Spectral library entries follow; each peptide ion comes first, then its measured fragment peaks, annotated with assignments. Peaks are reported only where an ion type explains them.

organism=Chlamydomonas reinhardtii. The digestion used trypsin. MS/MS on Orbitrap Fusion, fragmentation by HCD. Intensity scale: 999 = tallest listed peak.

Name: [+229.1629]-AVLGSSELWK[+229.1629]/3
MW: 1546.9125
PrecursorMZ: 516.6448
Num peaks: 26
102.0549 73 immonium E
159.0919 215 immonium W
217.0824 45 internal SE
230.1706 214 tag ion
273.1686 167 y2-NH3²⁺
273.2122 44 a1
281.6803 32 y2²⁺
301.2078 63 b1
372.2817 47 a2
376.2759 698 y1
400.2764 201 b2
513.3607 205 b3
562.3559 999 y2
570.3833 181 b4
629.4239 47 a5
639.4042 88 b5-H2O
657.4141 235 b5
675.4402 222 y3
716.4531 32 a6
726.4352 219 b6-H2O
744.4476 224 b6
804.4839 40 y4
845.4964 150 a7
855.4788 106 b7-H2O
873.4894 778 b7
986.5718 187 b8
Confidence: confident

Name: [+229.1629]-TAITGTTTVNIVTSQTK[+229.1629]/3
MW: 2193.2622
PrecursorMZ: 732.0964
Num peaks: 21
228.1353 117 internal NI
230.1704 468 tag ion
376.2757 582 y1
477.3254 531 y2
515.3417 180 b3
605.3824 301 y3
616.3902 137 b4
651.8724 243 y10-NH3²⁺
673.4093 227 b5
692.4180 588 y4
774.4514 242 b6
793.4645 999 y5
857.5001 143 b7-H2O
874.5242 119 y6-H2O
875.5126 243 b7
892.5315 693 y6
958.5402 404 b8-H2O
976.5492 379 b8
1075.6287 202 b9
1119.6653 238 y8
1189.6661 435 b10
Confidence: confident